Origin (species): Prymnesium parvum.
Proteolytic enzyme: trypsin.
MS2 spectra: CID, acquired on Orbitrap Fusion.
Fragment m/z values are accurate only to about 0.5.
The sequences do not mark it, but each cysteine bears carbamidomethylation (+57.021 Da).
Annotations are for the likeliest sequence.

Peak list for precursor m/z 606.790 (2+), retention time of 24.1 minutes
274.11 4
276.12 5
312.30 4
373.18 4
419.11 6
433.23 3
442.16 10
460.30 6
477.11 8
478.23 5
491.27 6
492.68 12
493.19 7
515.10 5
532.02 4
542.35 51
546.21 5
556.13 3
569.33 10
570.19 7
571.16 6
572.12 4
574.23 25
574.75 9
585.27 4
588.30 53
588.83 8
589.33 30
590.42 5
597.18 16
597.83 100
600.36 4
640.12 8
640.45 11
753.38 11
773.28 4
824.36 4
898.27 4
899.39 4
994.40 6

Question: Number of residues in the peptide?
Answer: It contains 10 residues.

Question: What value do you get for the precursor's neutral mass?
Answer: That works out to 1211.565 Da: (m/z − 1.00728) × 2.

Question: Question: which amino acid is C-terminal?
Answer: Arginine, i.e. R.

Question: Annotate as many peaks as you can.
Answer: 312.30 y2 | 569.33 y4 | 640.45 y5 | 753.38 y6 | 824.36 y7 | 542.35 y9^2 | 460.30 b4 | 773.28 b7 | 442.16 b4-H2O | 556.13 b5-NH3 | 597.83 p-H2O^2

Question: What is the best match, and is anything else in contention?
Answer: EQMALAEQHR - 0.99